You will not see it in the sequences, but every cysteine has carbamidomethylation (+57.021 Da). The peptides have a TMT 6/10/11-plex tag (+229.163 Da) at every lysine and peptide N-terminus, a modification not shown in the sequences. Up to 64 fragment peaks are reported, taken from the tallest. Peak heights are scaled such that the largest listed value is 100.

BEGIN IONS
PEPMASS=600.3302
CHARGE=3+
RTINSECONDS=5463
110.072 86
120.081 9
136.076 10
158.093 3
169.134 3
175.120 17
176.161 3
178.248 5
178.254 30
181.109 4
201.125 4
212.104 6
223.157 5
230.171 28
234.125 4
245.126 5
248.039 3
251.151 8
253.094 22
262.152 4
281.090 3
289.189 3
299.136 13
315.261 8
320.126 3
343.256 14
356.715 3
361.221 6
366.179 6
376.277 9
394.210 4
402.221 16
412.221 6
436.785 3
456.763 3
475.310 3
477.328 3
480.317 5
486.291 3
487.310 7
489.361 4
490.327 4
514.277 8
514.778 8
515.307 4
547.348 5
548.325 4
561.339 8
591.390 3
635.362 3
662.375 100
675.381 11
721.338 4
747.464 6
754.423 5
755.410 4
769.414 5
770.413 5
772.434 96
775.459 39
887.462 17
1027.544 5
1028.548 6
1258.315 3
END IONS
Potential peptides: {"IFGDLHDPNSLVSR": "99%"}
PTMs: only the fixed ones
Elemental formula: C77[13C]4H128N21[15N]O24
Error: +6.2 ppm
Explained intensity: 79%
Bond coverage: 12 of 13
Protein's organism: Desulfitobacterium hafniense
Observed mass: 1797.969 Da
Peaks accounted for: Imm-H at 110.072; Imm-F at 120.081; y(1)-NH3 at 158.093; y(1) at 175.120; internal-SL at 201.125; internal-PN at 212.104; internal-LH-CO at 223.157; intact tag at 230.171; y(2)-NH3 at 245.126; internal-LH at 251.151; internal-HD at 253.094; y(2) at 262.152; internal-PNS at 299.136; a(1) at 315.261; internal-FGD at 320.126; b(1) at 343.256; y(3) at 361.221; internal-DLH at 366.179; internal-PNSL at 412.221; b(6)++ at 456.763; b(2) at 490.327; b(7)++ at 514.277; b(7)++ iso1 at 514.778; b(3) at 547.348; y(5) at 561.339; b(4) at 662.375; y(6) at 675.381; a(5) at 747.464; y(7)-H2O at 754.423; y(7)-NH3 at 755.410; b(12)++ at 769.414; y(7) at 772.434; b(5) at 775.459; y(8) at 887.462; b(7) at 1027.544; b(7) iso1 at 1028.548

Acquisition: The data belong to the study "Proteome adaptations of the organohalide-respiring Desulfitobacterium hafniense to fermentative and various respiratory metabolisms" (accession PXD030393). The sample analysed here came from Desulfitobacterium hafniense DCB-2. Sample conditions: strain: DCB-2; material: cells; extract: OFF-Gel peptide fraction; fraction: 04. The protease here was trypsin. Spectra were acquired by HCD fragmentation; the instrument was Orbitrap Fusion Lumos.